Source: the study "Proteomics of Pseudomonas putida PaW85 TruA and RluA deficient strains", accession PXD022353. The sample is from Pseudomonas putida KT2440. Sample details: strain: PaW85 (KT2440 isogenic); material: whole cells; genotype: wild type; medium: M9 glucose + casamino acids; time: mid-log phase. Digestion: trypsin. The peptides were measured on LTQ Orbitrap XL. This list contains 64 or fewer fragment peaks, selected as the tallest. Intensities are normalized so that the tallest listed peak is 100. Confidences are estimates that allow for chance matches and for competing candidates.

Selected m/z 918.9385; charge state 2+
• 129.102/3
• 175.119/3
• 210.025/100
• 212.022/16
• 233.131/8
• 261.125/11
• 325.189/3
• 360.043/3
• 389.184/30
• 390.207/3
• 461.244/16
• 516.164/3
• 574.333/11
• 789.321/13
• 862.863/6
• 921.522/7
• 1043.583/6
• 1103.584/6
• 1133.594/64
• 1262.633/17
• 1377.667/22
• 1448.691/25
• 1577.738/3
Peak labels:
- 175.119: y1
- 390.207: y3
- 461.244: y4
- 574.333: y5
- 921.522: y8
- 1133.594: y10
- 1262.633: y11
- 1377.667: y12
- 1448.691: y13
- 261.125: b2
- 389.184: b3
- 233.131: a2
Proposed sequence: M[Oxidation]LQADEPDTFVLATNR [0.99]
Modifications: oxidation on M1; Monoisotopic mass: 1835.8724 Da; Error: -5.4 ppm; Share of listed intensity explained: 57%; Bond coverage: 10 of 15; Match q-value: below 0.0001; Source protein: GDP-mannose 4,6-dehydratase (gmd, Q88LX8); Protein positions: 245-260